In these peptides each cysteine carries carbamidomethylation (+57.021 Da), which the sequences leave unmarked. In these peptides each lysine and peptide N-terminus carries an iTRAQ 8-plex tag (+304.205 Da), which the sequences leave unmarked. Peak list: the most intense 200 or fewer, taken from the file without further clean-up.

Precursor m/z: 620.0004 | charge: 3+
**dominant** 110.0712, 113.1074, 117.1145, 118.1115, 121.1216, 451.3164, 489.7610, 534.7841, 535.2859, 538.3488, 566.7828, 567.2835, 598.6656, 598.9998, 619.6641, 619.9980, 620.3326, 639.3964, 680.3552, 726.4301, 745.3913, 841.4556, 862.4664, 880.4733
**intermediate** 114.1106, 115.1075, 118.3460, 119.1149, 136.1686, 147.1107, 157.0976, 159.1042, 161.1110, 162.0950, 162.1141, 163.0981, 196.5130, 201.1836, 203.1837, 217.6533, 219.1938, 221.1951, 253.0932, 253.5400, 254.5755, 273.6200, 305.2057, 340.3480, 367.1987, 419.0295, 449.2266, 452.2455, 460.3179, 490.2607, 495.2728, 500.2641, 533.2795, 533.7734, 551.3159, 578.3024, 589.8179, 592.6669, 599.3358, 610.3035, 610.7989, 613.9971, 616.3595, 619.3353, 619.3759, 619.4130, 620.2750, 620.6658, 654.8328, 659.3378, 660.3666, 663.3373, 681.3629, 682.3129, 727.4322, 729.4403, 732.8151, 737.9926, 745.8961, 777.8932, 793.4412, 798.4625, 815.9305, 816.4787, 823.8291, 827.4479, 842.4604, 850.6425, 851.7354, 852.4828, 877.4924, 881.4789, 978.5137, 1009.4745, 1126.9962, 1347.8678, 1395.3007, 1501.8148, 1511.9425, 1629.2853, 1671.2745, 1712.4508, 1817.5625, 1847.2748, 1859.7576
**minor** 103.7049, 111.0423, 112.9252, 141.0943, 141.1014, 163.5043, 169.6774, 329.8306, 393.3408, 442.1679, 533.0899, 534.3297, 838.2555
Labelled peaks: imm(H) = 110.0712, tag reporter = 113.1074, tag reporter = 114.1106, tag reporter = 115.1075, tag reporter = 117.1145, tag reporter = 118.1115, tag reporter = 119.1149, tag reporter = 121.1216, internal HD = 253.0932, y(1) = 451.3164, b(1) = 452.2455, y(6)++ = 489.7610, y(6)++ iso1 = 490.2607, b(6)-H2O++ = 500.2641, y(7)++ = 533.2795, y(7)++ iso1 = 533.7734, y(2) = 538.3488, b(2) = 551.3159, b(7)++ = 566.7828, b(7)++ iso1 = 567.2835, y(8)++ = 589.8179, precursor-CH4SO+++ = 598.6656, precursor-CH4SO+++ iso1 = 598.9998, precursor-CH4SO+++ iso2 = 599.3358, b(8)++ = 610.3035, b(8)++ iso1 = 610.7989, precursor-H2O+++ = 613.9971, b(3)-CH4SO = 616.3595, precursor+++ = 619.9980, precursor+++ iso1 = 620.3326, precursor+++ iso2 = 620.6658, y(3) = 639.3964, b(3) = 680.3552, b(3) iso1 = 681.3629, y(4) = 726.4301, y(4) iso1 = 727.4322, b(4)-CH4SO = 729.4403, b(4) = 793.4412, b(5)-CH4SO = 816.4787, y(5) = 841.4556, y(5) iso1 = 842.4604, a(5) = 852.4828, b(5)-H2O = 862.4664, b(5) = 880.4733, b(5) iso1 = 881.4789, y(6) = 978.5137
Best candidate: M[Oxidation]VELSHDSTSK - 99%
PTMs: oxidation on M1
Molecular formula: C64[13C]14H132N20[15N]2O27S
Theoretical neutral mass: 1856.9763 Da
Precursor error: +1.6 ppm
Share of listed intensity explained: 66%
Cleavages seen: 10 of 10
Measured neutral mass: 1856.979 Da
Order taken from the database: none

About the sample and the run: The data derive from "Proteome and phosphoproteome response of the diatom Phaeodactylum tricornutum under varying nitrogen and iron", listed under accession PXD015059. The material is from Phaeodactylum tricornutum. The sample: material: cells; fraction: fraction 2. Acquisition instrument: LTQ Orbitrap Velos.